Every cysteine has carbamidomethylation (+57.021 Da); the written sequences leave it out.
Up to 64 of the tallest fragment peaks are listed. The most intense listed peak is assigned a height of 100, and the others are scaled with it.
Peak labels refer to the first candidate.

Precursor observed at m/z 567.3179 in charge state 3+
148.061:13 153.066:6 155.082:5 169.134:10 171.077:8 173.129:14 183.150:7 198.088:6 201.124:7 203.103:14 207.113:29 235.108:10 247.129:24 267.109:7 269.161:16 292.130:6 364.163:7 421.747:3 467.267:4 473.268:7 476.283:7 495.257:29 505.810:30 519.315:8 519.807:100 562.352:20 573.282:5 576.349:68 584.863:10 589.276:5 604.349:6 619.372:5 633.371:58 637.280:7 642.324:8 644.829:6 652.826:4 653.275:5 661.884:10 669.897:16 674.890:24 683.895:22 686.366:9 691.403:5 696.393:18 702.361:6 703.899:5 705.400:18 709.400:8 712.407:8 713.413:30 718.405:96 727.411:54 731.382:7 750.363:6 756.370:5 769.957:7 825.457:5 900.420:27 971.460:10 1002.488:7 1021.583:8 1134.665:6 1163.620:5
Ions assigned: {"247.129": "y2 +LD", "421.747": "b7^2+", "519.807": "b9^2+ +PV", "576.349": "b10^2+ +I", "633.371": "b11^2+ +N", "683.895": "b12^2+ +T", "727.411": "b13^2+ +S", "825.457": "b7-NH3", "1021.583": "b9-NH3", "1134.665": "b10-NH3", "674.890": "b12-H2O^2+", "718.405": "b13-H2O^2+", "201.124": "a2"}
Best candidate: VERRLTSPVINTSLD (probable, 90%)
PTMs: none
Chemical formula: C72H126N22O25
Calculated monoisotopic mass: 1698.9264 Da
Matched intensity: 47%
Backbone bonds with an ion: 6 of 14
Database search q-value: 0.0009
Protein match: Ankyrin repeat domain-containing protein 13A (Ankrd13a, Q80UP5)
Position in protein: 223-237
Protein's organism: Mus musculus

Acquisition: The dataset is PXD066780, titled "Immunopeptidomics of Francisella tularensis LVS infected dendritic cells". There was no protease digestion in this experiment. Spectra from Q Exactive.